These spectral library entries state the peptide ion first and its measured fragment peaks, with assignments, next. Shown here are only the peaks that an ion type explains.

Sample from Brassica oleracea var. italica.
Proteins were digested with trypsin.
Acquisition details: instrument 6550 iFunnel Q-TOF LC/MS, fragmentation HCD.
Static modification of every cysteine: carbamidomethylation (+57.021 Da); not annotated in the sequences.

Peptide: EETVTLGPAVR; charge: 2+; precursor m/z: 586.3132
72.08 → 83 immonium V
84.04 → 39 immonium E-H2O
86.10 → 84 immonium L/I
175.12 → 20 y1
201.12 → 19 TV internal
231.10 → 15 a2
241.08 → 9 b2-H2O
259.09 → 36 b2
302.17 → 8 TVT internal
342.13 → 60 b3-H2O
441.19 → 8 b4-H2O
442.27 → 34 y4
499.30 → 100 y5
542.25 → 13 b5-H2O
612.38 → 25 y6
713.43 → 51 y7
812.50 → 11 y8
P(correct): 99%

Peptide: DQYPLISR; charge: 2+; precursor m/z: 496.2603
70.07 → 6 immonium P
84.04 → 3 immonium Q-NH3
86.10 → 20 immonium L/I
88.04 → 12 a1
136.07 → 15 immonium Y
158.09 → 3 y1-NH3
175.12 → 4 y1
211.14 → 7 PL internal
216.09 → 3 a2
226.08 → 8 b2-H2O
227.06 → 22 b2-NH3
244.09 → 100 b2
262.15 → 7 y2
293.18 → 9 y5++
324.23 → 3 PLI internal
374.71 → 5 y6++
407.16 → 5 b3
488.31 → 3 y4
585.37 → 54 y5
748.43 → 12 y6
P(correct): 95%